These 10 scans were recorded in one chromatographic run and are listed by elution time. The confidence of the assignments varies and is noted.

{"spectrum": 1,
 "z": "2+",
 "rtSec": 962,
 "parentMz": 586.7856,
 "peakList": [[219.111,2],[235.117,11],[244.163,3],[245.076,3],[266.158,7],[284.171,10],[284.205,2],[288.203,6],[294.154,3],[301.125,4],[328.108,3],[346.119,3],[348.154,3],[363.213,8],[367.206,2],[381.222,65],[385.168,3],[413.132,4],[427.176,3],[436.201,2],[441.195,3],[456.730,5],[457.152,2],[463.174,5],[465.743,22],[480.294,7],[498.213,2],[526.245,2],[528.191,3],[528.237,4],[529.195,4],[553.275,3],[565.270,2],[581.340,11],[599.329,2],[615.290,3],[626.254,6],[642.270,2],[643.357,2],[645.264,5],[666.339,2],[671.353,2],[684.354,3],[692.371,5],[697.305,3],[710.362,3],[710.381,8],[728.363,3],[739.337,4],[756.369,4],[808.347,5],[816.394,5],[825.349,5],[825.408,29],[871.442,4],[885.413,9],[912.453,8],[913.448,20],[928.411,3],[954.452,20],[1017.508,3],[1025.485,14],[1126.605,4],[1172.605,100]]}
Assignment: FAEDETVPHK
Probability correct: 90%
Precursor error: +4.9 ppm | Explained intensity: 38% | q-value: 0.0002
Matched peaks:
- 219.111: b2
- 266.158: y2-H2O
- 284.171: y2
- 348.154: b3
- 363.213: y3-H2O
- 381.222: y3
- 463.174: b4
- 480.294: y4
- 581.340: y5
- 692.371: y6-H2O
- 710.381: y6
- 825.408: y7
- 954.452: y8
- 1025.485: y9

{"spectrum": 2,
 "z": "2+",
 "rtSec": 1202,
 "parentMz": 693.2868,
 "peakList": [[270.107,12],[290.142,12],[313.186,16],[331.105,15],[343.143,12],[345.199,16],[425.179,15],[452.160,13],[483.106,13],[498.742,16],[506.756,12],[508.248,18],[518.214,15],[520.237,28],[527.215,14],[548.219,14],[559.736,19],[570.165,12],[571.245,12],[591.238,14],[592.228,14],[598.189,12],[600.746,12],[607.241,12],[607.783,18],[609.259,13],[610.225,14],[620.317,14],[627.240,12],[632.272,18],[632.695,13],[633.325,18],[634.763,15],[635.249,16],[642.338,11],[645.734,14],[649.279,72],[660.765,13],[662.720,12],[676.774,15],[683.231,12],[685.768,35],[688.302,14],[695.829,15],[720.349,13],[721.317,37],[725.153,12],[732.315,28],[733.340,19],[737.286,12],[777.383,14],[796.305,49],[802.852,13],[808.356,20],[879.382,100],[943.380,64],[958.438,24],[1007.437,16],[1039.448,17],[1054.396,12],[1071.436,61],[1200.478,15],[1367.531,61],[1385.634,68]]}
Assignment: GGAEQFM[Oxidation]EETDR
Probability correct: 99%
Precursor error: +1.8 ppm | Explained intensity: 38% | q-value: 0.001
Matched peaks:
- 290.142: y2
- 425.179: b5-H2O
- 520.237: y4
- 527.215: y8-H2O(2+)
- 592.228: y9-NH3(2+)
- 600.746: y9(2+)
- 649.279: y5
- 732.315: y6-CH4SO
- 737.286: b7
- 796.305: y6
- 879.382: y7-CH4SO
- 943.380: y7
- 1007.437: y8-CH4SO
- 1054.396: y8-NH3
- 1071.436: y8
- 1200.478: y9

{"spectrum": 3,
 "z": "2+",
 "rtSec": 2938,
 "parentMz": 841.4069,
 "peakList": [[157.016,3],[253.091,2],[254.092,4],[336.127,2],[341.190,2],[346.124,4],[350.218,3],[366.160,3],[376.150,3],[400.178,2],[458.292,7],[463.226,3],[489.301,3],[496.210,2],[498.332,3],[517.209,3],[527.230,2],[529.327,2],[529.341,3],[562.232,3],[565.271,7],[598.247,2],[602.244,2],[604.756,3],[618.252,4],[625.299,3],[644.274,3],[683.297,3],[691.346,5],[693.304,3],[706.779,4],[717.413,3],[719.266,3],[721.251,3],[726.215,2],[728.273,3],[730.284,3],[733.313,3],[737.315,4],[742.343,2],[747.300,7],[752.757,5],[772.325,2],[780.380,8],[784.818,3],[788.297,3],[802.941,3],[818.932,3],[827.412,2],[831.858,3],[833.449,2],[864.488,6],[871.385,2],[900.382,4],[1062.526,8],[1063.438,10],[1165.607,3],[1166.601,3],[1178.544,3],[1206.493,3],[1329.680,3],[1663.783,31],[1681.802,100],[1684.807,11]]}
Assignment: DHTYTEAFTSAPTIK
Probability correct: 90%
Precursor error: -0.2 ppm | Explained intensity: 41% | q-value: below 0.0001
Matched peaks:
- 253.091: b2
- 336.127: b3-H2O
- 458.292: y4
- 517.209: b4
- 529.341: y5
- 618.252: b5
- 717.413: y7
- 747.300: b6
- 864.488: y8
- 1165.607: y11
- 1166.601: y11 M+1
- 1206.493: b11-H2O
- 1681.802: p

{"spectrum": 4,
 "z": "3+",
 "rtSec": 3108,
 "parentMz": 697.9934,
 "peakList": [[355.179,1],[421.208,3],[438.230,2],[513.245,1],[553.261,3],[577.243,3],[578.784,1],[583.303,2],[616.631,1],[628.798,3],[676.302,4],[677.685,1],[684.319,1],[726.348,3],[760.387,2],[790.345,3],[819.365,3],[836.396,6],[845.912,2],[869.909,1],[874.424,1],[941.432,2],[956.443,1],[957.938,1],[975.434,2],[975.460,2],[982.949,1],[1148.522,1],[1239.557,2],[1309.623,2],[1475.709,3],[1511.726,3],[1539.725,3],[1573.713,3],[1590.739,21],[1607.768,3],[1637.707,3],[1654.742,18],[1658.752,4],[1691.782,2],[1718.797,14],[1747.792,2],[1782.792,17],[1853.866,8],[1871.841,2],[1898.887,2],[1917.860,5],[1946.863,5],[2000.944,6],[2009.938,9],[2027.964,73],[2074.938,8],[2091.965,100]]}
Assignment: RM[Oxidation]DGTVNFYRPWDQYK
Probability correct: 90%
Precursor error: -2.3 ppm | Explained intensity: 60% | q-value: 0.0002
Matched peaks:
- 421.208: y3-NH3
- 438.230: y3
- 513.245: b5-CH4SO
- 553.261: y4
- 577.243: b5
- 628.798: b10(2+)
- 676.302: b6
- 726.348: b7-CH4SO
- 790.345: b7
- 819.365: y6-NH3
- 836.396: y6
- 975.460: y7-NH3
- 1239.557: b10-NH3
- 1475.709: b12-CH4SO
- 1511.726: a12
- 1539.725: b12
- 1590.739: b13-CH4SO
- 1637.707: b13-NH3
- 1654.742: b13
- 1718.797: b14-CH4SO
- 1782.792: b14
- 1917.860: y15-H2O
- 2091.965: p

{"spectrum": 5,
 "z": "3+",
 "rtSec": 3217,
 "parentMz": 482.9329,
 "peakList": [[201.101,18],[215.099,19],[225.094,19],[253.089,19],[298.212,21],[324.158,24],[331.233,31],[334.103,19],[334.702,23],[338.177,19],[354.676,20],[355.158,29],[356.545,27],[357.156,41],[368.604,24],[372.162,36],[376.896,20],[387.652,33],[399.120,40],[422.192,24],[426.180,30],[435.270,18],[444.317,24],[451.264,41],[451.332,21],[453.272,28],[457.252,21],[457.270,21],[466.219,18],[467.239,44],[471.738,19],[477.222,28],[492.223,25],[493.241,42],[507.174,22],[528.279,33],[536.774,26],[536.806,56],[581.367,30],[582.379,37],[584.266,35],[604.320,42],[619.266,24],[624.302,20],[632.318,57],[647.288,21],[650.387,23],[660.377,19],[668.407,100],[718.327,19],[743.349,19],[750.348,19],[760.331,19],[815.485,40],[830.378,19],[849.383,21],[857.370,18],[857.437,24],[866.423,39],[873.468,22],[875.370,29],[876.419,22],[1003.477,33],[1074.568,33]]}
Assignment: KPMQFFSHLLAK
Probability correct: 90%
Precursor error: -5.8 ppm | Explained intensity: 40% | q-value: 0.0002
Matched peaks:
- 298.212: int(LLA)
- 331.233: y3
- 334.702: y6(2+)
- 357.156: int(PMQ)
- 372.162: int(FSH)
- 435.270: int(HLLA)
- 444.317: y4
- 451.264: int(SHLL)
- 467.239: b4-H2O
- 493.241: b8-H2O(2+)
- 536.806: y9-H2O(2+)
- 581.367: y5
- 632.318: b5
- 650.387: y6-H2O
- 668.407: y6
- 815.485: y7
- 849.383: b7-NH3
- 866.423: b7
- 1003.477: b8

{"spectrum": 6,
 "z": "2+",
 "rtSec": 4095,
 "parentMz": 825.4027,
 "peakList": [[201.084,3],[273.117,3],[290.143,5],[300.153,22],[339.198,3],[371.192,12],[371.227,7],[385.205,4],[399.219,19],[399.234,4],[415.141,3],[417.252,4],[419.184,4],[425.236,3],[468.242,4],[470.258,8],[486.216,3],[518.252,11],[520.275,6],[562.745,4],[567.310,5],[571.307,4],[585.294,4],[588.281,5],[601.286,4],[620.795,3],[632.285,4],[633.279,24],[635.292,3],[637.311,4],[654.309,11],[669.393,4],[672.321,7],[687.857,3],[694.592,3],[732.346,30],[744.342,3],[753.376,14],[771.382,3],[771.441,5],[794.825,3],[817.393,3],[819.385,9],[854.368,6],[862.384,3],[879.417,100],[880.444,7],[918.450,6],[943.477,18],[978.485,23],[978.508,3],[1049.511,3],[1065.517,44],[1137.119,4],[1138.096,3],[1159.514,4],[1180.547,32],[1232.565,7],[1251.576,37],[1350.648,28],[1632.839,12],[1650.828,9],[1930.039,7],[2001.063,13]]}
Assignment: AEVVADSVFVDVEDR
Probability correct: 99%
Precursor error: -2.2 ppm | Explained intensity: 69% | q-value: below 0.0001
Matched peaks:
- 201.084: b2
- 273.117: y2-NH3
- 290.143: y2
- 300.153: b3
- 371.227: a4
- 385.205: int(VVAD)
- 399.219: b4
- 419.184: y3
- 470.258: b5
- 518.252: y4
- 585.294: b6
- 633.279: y5
- 654.309: b7-H2O
- 672.321: b7
- 732.346: y6
- 753.376: b8-H2O
- 771.382: b8
- 862.384: y7-NH3
- 879.417: y7
- 918.450: b9
- 978.485: y8
- 1065.517: y9
- 1180.547: y10
- 1251.576: y11
- 1350.648: y12

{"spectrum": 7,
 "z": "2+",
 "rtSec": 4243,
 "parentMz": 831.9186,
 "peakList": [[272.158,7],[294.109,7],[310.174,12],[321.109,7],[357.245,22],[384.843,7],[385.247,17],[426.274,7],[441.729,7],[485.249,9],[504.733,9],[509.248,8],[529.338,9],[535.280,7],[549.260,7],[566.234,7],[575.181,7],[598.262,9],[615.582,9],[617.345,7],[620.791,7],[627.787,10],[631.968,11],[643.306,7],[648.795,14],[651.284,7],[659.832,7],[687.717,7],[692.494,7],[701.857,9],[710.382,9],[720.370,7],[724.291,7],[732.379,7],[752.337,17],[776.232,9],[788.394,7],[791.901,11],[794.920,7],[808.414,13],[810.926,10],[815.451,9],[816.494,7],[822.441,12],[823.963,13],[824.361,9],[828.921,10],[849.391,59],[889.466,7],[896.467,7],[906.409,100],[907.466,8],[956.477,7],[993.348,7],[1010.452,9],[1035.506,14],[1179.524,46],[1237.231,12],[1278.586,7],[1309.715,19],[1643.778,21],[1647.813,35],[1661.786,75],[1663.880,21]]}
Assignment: LTGIVSWGPPGC[Carbamidomethyl]GSFK
Probability correct: 90%
Precursor error: -0.6 ppm | Explained intensity: 32% | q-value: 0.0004
Matched peaks:
- 272.158: b3
- 357.245: a4
- 385.247: b4
- 598.262: y5
- 752.337: y7
- 849.391: y8
- 906.409: y9
- 1179.524: y11
- 1278.586: y12

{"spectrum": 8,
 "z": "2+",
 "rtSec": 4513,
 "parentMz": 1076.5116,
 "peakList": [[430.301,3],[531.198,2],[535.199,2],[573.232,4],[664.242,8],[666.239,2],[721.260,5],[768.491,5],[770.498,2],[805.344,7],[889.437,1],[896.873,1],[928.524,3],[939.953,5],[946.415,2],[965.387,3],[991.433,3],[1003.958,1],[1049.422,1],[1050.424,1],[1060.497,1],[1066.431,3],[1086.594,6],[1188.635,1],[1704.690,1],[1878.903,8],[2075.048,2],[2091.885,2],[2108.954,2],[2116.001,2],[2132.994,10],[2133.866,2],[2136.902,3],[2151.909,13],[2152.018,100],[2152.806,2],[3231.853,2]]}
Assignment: C[Carbamidomethyl]ITC[Carbamidomethyl]EGPFTGTC[Carbamidomethyl]PQIGLLK
Probability correct: 99%
Precursor error: -3.5 ppm | Explained intensity: 69% | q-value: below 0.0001
Matched peaks:
- 430.301: y4
- 535.199: b4
- 664.242: b5
- 721.260: b6
- 768.491: y7
- 889.437: y16(2+)
- 928.524: y8
- 939.953: y17(2+)
- 965.387: b8
- 1066.431: b9
- 1086.594: y10
- 1878.903: y17
- 2152.018: p

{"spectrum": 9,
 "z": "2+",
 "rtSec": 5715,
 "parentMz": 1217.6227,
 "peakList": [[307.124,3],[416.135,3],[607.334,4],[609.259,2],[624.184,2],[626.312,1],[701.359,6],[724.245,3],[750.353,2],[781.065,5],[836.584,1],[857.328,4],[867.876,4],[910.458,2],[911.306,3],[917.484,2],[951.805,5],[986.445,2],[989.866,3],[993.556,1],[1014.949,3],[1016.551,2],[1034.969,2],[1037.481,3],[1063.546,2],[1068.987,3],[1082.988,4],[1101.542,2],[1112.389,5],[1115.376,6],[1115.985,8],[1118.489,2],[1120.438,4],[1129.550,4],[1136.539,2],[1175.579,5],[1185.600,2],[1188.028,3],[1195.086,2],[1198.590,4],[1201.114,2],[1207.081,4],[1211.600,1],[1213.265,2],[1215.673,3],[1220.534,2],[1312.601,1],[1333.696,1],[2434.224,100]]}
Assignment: LPDVLVYEGDPENSISVAELFK
Probability correct: 60%
Matched peaks:
- 607.334: y5
- 993.556: y9
- 1101.542: b10
- 1198.590: b11
- 1333.696: y12
- 2434.224: p

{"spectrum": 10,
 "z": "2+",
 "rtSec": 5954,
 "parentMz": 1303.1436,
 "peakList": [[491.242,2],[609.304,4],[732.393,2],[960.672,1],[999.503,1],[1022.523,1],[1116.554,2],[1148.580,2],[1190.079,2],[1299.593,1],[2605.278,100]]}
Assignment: NIFFSPFSVSM[Oxidation]ALSELSLGAGGETK
Probability correct: 60%
Matched peaks:
- 491.242: y5
- 609.304: b5
- 732.393: y8
- 1148.580: y12
- 2605.278: p

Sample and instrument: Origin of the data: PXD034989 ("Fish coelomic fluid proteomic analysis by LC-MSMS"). Peptides were produced with trypsin as the protease. For these measurements the instrument was timsTOF Pro.